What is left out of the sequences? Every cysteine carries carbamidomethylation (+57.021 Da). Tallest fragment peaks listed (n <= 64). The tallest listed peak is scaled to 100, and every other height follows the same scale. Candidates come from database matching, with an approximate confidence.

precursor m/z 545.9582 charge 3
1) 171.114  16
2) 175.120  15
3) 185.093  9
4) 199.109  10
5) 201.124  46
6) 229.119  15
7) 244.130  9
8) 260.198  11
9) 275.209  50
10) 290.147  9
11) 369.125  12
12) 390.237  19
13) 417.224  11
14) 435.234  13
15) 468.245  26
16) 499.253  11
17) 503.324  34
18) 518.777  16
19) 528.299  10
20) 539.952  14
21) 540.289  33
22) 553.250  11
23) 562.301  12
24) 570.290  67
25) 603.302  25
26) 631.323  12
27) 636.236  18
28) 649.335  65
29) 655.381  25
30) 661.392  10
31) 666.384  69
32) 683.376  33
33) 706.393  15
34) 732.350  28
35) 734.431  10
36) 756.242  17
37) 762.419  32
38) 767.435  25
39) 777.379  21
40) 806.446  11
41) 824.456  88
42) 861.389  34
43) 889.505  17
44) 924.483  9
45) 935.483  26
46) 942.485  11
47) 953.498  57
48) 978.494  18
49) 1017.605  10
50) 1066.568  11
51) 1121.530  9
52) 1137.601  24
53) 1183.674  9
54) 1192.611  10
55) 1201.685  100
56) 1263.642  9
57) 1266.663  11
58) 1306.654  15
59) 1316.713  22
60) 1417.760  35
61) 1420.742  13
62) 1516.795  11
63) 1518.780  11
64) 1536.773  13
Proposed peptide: [Carbamyl]-TPKEAIEGTYIDKK
Estimated confidence: 65%
Alternative assignments: TPK[Carbamyl]EAIEGTYIDKK (prob. 20%)
These differ only in where the modification sits.
Protein: Small ribosomal subunit protein uS17 (RPS11, P62280); Location: 46-59; Organism: Homo sapiens; Observed mass: 1634.853 Da
Marked peaks for the leading candidate: 201.12 (int. ID-28) | 229.12 (int. ID) | 244.13 (int. DK) | 275.21 (y2) | 390.24 (y3) | 468.25 (y8-18(2+)) | 499.25 (b4) | 503.32 (y4) | 539.95 (precursor-18(3+)) | 540.29 (precursor-17(3+)) | 570.29 (b5) | 655.38 (a6) | 666.38 (y5) | 683.38 (b6) | 767.44 (y6) | 806.45 (y7-18) | 824.46 (y7) | 935.48 (y8-18) | 953.50 (y8) | 1266.66 (y11)

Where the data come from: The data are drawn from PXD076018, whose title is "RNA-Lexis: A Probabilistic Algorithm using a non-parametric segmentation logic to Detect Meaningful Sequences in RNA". This sample is of Homo sapiens origin. Proteins were digested with trypsin. Instrument for these spectra: Orbitrap Exploris 480. Processing: isotope clusters collapsed and converted to charge 1; other peaks left as measured.